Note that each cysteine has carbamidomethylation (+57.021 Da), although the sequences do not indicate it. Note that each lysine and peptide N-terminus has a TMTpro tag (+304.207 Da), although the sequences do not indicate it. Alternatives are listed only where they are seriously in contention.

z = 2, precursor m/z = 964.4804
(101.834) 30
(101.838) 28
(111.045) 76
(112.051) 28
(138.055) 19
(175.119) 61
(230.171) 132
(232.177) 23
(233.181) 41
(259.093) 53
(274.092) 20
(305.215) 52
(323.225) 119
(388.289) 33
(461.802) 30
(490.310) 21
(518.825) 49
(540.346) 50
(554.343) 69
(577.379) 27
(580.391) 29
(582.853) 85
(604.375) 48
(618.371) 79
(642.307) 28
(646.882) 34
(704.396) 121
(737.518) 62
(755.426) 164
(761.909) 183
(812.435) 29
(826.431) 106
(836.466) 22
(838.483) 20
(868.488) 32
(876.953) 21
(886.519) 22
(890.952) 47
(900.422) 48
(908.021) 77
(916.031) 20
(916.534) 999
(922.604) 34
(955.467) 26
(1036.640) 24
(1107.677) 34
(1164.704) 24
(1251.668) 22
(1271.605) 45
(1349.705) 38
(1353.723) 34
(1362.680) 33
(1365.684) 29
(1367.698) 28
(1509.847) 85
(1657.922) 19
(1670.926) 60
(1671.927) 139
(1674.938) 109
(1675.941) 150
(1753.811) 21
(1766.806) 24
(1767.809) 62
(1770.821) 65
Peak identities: 761.91 b11^2, 704.40 b10^2, 826.43 b12^2, 582.85 b7^2, 618.37 b8^2, 737.52 b1, 259.09 y2-18, 305.22 tag ion, 890.95 b13^2, 922.60 b3, 646.88 b9^2, 1107.68 b6, 955.47 p-18^2, 1036.64 b5, 1164.70 b7
Best hit: KGQGGAGAGDDEEE (secure, 99%)
Modified residues: only the fixed ones | Chemical formula: C66[13C]14H128N18[15N]4O32 | Calculated monoisotopic mass: 1926.9416 Da | Error: +2.4 ppm | Matched intensity: 22% | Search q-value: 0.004

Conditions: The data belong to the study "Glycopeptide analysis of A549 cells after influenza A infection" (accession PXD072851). Recorded for this sample: organism: Homo sapiens; influenza A virus; strain: A549; material: cells; fraction: F13. Proteolytic enzyme: trypsin. MS/MS fragmentation: HCD.